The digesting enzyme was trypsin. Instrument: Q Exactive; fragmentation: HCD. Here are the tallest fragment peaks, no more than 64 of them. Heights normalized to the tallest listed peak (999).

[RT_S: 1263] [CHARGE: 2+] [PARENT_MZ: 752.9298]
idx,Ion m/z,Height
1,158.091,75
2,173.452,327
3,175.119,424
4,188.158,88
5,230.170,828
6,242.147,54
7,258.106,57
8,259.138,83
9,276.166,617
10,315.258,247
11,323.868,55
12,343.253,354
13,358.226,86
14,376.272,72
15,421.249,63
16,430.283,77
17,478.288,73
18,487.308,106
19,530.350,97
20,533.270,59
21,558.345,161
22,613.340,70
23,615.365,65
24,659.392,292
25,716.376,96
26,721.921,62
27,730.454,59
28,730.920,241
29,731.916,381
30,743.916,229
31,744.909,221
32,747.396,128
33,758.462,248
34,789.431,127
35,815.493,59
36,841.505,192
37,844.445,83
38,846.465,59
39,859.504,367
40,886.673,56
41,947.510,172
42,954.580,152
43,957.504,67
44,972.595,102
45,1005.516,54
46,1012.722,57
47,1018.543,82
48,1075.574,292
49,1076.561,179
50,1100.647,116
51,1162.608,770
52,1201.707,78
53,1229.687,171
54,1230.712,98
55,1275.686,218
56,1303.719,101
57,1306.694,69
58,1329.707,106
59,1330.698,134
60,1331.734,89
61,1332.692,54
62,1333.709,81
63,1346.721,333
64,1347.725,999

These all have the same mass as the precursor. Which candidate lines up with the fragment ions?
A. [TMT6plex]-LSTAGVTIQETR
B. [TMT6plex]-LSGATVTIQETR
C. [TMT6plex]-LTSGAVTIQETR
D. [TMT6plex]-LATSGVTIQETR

B, which is [TMT6plex]-LSGATVTIQETR. How many b and y ions does each candidate match? 15 for A, 19 for B, 13 for C and 13 for D.

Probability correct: 0.99
Labelled peaks:
* 158.091 = y1-NH3
* 175.119 = y1
* 230.170 = whole tag
* 258.106 = int. QE
* 259.138 = y2-NH3
* 276.166 = y2
* 315.258 = a1
* 343.253 = b1
* 430.283 = b2
* 487.308 = b3
* 530.350 = a4
* 533.270 = y4
* 558.345 = b4
* 659.392 = b5
* 743.916 = prec-H2O^2+
* 747.396 = y6
* 758.462 = b6
* 841.505 = b7-H2O
* 846.465 = y7
* 859.504 = b7
* 947.510 = y8
* 954.580 = b8-H2O
* 972.595 = b8
* 1018.543 = y9
* 1075.574 = y10
* 1100.647 = b9
* 1162.608 = y11
* 1229.687 = b10